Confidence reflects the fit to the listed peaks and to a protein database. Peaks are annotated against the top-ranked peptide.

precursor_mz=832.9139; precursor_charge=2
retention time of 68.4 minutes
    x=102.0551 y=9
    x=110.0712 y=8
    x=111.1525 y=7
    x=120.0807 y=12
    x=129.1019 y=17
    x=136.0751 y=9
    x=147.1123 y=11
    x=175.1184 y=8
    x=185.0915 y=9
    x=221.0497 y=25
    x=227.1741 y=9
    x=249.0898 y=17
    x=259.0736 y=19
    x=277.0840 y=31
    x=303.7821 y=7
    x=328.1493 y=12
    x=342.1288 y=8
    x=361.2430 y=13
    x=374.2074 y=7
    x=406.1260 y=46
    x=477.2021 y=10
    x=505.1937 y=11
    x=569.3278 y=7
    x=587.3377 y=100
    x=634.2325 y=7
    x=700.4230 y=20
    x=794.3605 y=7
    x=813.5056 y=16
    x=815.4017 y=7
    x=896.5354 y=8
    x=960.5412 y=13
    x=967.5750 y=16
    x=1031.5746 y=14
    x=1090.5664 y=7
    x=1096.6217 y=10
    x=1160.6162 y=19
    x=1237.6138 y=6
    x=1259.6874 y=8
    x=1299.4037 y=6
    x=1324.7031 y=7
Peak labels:
- y1+, 147.1123
- y3+, 361.2430
- y5+, 587.3377
- y6+, 700.4230
- y7+, 813.5056
- y8+, 960.5412
- y9+, 1031.5746
- y10+, 1160.6162
- y11+, 1259.6874
- b2+, 277.0840
- b3+, 406.1260
- b4+, 505.1937
- b5+, 634.2325
- y1-H2O+, 129.1019
- y5-H2O+, 569.3278
- y8-CH4SO+, 896.5354
- y9-CH4SO+, 967.5750
- y10-CH4SO+, 1096.6217
- b2-H2O+, 259.0736
- b3-CH4SO+, 342.1288
- a2+, 249.0898
- a4+, 477.2021
- int(LL), 227.1741
- int(PET), 328.1493
- int(M(ox)LL), 374.2074
- imm. E, 102.0551
Proposed peptide: M(ox)EEVEAM(ox)LLPETLK (confidence 0.99)
Mods: oxidation on M1 and oxidation on M7
Monoisotopic mass: 1663.8049 Da
Precursor error: +5.0 ppm
Bond coverage: 10 of 13
Protein match: Alpha-1-antichymotrypsin (SERPINA3, P01011)
Residues: 284-297
Precursor neutral mass: 1663.813 Da
Order not fixed by the main ion series: M1-E2, P10-E11, T12-L13

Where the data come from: Organism of origin: Homo sapiens. Conditions of this sample: material: lung tissue, laser capture microdissected; clinical group: idiopathic pulmonary fibrosis. The proteins had been digested by trypsin. Fragmentation: HCD; instrument: Q Exactive HF.